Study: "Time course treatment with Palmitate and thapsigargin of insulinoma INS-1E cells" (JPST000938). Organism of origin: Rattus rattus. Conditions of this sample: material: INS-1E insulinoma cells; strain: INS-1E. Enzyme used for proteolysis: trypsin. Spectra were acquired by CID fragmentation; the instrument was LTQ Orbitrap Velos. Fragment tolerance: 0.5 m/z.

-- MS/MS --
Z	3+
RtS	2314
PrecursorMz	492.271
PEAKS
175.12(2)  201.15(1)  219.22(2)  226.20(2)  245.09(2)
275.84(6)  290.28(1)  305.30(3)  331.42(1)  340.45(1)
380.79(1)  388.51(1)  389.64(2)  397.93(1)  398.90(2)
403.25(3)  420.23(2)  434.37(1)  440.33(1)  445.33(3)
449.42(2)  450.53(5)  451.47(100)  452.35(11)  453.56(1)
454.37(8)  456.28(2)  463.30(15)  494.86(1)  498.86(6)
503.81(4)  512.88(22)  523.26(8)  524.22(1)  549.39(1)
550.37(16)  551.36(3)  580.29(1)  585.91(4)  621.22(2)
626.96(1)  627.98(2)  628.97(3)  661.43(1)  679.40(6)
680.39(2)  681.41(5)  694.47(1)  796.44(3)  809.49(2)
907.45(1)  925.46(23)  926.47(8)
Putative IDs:
1. [iTRAQ8plex]-W[Dioxidation]GTDEVK[iTRAQ8plex] - 90%
Modifications: an iTRAQ 8-plex tag on the N-terminus, dioxidation on W1 and an iTRAQ 8-plex tag on K7; Chemical formula: C51[13C]14H103N15[15N]2O21; Share of listed intensity explained: 78%; From protein: Annexin A4 (Anxa4, P55260); Precursor neutral mass: 1473.791 Da
Explained peaks:
m/z 451.47: y1 +K[iTRAQ8plex]
m/z 550.37: y2 +V
m/z 275.84: y2^2
m/z 679.40: y3 +E
m/z 523.26: b1 +[iTRAQ8plex]-W[Dioxidation]
m/z 681.41: b3 +GT
m/z 796.44: b4 +D
m/z 398.90: b4^2
m/z 925.46: b5 +E
m/z 463.30: b5^2
m/z 512.88: b6^2 +V
m/z 454.37: b5-H2O^2
m/z 503.81: b6-H2O^2
m/z 452.35: y1 13C
m/z 524.22: b1 13C
m/z 551.36: y2 13C
m/z 680.39: y3 13C
m/z 926.47: b5 13C